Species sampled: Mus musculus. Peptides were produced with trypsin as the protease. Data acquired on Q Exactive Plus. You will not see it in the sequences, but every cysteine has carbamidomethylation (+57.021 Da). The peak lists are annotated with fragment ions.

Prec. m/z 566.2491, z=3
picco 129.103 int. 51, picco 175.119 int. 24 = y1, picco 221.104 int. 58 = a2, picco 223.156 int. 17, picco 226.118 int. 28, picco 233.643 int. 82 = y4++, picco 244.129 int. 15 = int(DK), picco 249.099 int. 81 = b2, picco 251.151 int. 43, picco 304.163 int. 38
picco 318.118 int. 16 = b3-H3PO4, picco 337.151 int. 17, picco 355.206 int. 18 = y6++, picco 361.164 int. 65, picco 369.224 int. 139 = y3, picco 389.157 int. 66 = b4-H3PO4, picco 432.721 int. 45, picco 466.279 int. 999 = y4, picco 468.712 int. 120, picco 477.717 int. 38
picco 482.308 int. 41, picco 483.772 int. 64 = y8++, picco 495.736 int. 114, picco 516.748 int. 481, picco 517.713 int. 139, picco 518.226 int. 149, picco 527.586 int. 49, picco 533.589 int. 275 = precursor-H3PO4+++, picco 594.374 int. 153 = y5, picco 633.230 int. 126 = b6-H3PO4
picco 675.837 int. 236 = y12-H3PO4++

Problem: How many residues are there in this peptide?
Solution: Number of residues: 14.

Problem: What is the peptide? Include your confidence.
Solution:
#1 (pyro)-QHS(ph)AEDKEDKPPPR, near certain, 99%

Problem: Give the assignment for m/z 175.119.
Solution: What appears at m/z 175.119 is y1, namely the last residue (R), charge 1+.

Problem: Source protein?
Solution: Protein PRRC2B (Prrc2b, Q7TPM1), residues 477 to 490.

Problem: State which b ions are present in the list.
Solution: b2.

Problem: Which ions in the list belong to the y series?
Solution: y1, y3, y4, y5, y6 and y8.